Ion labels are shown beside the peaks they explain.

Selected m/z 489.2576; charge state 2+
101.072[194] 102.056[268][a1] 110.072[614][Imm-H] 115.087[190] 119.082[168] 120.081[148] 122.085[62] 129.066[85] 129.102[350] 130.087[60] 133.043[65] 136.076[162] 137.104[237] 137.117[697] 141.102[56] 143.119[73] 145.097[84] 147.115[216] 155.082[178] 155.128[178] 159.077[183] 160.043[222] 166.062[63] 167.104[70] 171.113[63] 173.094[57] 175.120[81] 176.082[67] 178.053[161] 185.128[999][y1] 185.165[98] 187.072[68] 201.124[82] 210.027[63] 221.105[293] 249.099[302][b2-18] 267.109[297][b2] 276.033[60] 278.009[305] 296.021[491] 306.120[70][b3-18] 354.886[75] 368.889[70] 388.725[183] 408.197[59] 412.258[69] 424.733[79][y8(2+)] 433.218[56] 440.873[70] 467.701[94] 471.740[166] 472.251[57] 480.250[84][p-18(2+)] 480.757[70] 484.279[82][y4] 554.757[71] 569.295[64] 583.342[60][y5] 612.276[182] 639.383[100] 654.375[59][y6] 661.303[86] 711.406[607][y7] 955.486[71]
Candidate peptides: {"EHGAVAVER(+10.01)": "99%"}
PTMs: a heavy SILAC label on R9; Calculated mass: 976.4966 Da; Explained intensity: 33%; Backbone bonds with an ion: 6 of 8; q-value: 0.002; Neutral mass: 976.501 Da

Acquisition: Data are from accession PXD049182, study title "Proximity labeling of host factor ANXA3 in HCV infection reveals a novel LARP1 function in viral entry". Sample details: organism: Homo sapiens; hepatitis C virus; strain: Huh7.5; material: cell lysate streptavidin pull-down; extract: biotinylated proteins, streptavidin enrichment, in-gel trypsin digest. Proteins were cut into peptides with trypsin. The instrument in this experiment was Q Exactive; ions were fragmented by HCD.